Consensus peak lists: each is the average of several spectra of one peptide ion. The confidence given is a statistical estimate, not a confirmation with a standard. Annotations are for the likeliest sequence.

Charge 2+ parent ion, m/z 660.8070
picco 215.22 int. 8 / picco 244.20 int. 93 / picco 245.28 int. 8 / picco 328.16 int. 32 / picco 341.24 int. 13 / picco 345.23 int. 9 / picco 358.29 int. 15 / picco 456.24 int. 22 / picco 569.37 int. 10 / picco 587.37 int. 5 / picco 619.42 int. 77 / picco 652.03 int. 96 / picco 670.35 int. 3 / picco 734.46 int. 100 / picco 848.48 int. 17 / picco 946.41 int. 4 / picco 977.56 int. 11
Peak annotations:
| m/z | ion |
|---|---|
| 244.20 | y2 |
| 328.16 | b3-NH3 |
| 341.24 | y3-NH3 |
| 345.23 | b3 |
| 358.29 | y3 |
| 456.24 | b4-H2O |
| 569.37 | b5-H2O |
| 587.37 | b5 |
| 619.42 | y6 |
| 652.03 | p-H2O²⁺ |
| 734.46 | y7 |
| 946.41 | b9-NH3 |
Possible peptides:
1. QSEELDGFGNPK: 90%
PTMs: none; Formula: C56H85N15O22; Intensity explained: 91%; Bond coverage: 5 of 11; Stretches of unproven order: Q1-E3, E4-L5, G7-G9, P11-K12

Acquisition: Organism of origin: Zea mays. MS2 fragmentation method: HCD. Low-resolution MS/MS; allow 0.5 m/z on fragment masses.